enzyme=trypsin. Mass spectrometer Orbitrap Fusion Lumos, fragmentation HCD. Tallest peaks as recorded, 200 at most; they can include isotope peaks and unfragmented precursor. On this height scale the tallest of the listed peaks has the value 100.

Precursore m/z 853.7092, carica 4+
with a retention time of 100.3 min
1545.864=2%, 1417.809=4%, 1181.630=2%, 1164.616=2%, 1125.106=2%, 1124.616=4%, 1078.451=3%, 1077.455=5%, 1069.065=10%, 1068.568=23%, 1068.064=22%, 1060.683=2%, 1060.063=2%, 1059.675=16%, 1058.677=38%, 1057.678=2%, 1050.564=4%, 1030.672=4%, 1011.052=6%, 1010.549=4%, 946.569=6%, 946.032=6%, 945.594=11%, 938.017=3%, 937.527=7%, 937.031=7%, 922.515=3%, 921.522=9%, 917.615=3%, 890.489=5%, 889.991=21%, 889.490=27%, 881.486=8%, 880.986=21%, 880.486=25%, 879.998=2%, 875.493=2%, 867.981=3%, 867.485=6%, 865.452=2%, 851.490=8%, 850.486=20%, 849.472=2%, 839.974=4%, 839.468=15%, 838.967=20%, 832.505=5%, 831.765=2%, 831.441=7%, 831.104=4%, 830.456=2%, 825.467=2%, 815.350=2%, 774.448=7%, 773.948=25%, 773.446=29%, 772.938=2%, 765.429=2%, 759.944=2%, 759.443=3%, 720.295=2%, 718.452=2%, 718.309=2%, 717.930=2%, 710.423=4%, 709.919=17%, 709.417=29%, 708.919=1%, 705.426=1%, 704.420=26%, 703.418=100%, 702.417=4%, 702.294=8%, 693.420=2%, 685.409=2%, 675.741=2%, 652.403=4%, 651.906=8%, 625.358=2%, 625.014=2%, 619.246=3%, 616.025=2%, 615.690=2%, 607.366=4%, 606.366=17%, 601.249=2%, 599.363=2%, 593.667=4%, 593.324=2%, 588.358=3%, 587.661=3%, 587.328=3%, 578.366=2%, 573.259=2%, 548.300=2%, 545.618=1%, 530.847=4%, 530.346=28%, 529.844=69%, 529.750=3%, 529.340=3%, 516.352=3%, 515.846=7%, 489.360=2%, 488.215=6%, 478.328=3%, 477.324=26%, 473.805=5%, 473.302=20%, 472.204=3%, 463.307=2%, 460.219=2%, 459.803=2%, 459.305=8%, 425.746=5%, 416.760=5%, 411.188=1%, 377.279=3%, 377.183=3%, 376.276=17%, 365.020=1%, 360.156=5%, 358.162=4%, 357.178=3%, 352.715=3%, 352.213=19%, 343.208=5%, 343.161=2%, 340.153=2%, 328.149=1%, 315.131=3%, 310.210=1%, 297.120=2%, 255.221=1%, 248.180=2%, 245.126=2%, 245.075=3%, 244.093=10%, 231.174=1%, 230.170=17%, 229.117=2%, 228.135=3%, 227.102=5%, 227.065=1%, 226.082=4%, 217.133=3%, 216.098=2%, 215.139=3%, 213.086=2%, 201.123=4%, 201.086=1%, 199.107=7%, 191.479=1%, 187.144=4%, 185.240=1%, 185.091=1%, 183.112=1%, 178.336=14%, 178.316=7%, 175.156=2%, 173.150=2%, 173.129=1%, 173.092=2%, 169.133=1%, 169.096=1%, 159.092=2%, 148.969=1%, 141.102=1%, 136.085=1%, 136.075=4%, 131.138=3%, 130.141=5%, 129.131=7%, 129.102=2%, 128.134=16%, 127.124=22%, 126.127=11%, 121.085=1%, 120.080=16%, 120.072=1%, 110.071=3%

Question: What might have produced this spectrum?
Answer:
#1 (tmt)-MK(tmt)NLIPFDQMTIEDLNEAFPETK(tmt) - 99%

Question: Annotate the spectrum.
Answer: imm. F = 120.080, imm. F+i = 121.085, tag reporter = 126.127, tag reporter = 127.124, tag reporter = 128.134, tag reporter = 129.131, tag reporter = 130.141, tag reporter = 131.138, int. EA-CO = 173.092, int. TI-CO = 187.144, int. PE-CO = 199.107, int. EA = 201.086, int. DL-CO = 201.123, int. TI = 215.139, int. DQ-CO = 216.098, int. PF-CO = 217.133, int. ED-H2O = 227.065, int. PE = 227.102, int. NL = 228.135, int. DL = 229.117, tag ion = 230.170, tag ion+i = 231.174, int. DQ = 244.093, int. ED = 245.075, int. PF = 245.126, int. NEA-H2O = 297.120, int. NEA = 315.131, int. PET = 328.149, int. IED-H2O = 340.153, int. DLN = 343.161, y4-H2O²⁺ = 343.208, y4²⁺ = 352.213, y4²⁺+i = 352.715, int. LNE = 357.178, int. IED = 358.162, int. PFD = 360.156, y1 = 376.276, y1+i = 377.279, b3²⁺ = 416.760, y5²⁺ = 425.746, int. EDLN = 472.204, b4²⁺ = 473.302, b4²⁺+i = 473.805, y2 = 477.324, y2+i = 478.328, int. PFDQ = 488.215, b5²⁺ = 529.844, b5²⁺+i = 530.346, b5²⁺+2i = 530.847, b6²⁺ = 578.366, y3-H2O = 588.358, y3 = 606.366, y3+i = 607.366, b7²⁺ = 651.906, b7²⁺+i = 652.403, y4-H2O = 685.409, y4 = 703.418, y4+i = 704.420, y4+2i = 705.426, b8²⁺ = 709.417, b8²⁺+i = 709.919, b8²⁺+2i = 710.423, b9²⁺ = 773.446, b9²⁺+i = 773.948, b9²⁺+2i = 774.448, b10-NH3²⁺ = 830.456, b3 = 832.505, b10²⁺ = 838.967, b10²⁺+i = 839.468, b10²⁺+2i = 839.974, y5 = 850.486, y5+i = 851.490, b11-H2O²⁺ = 880.486, b11-H2O²⁺+i = 880.986, b11-H2O²⁺+2i = 881.486, b11²⁺ = 889.490, b11²⁺+i = 889.991, b11²⁺+2i = 890.489, y6 = 921.522, b12-H2O²⁺ = 937.031, b12-H2O²⁺+i = 937.527, b4 = 945.594, b12²⁺ = 946.032, b13²⁺ = 1010.549, b13²⁺+i = 1011.052, y7 = 1050.564, b5 = 1058.677, b5+i = 1059.675, b5+2i = 1060.683, b14²⁺ = 1068.064, b14²⁺+i = 1068.568, b14²⁺+2i = 1069.065, b15²⁺ = 1124.616, y8 = 1164.616, b16²⁺ = 1181.630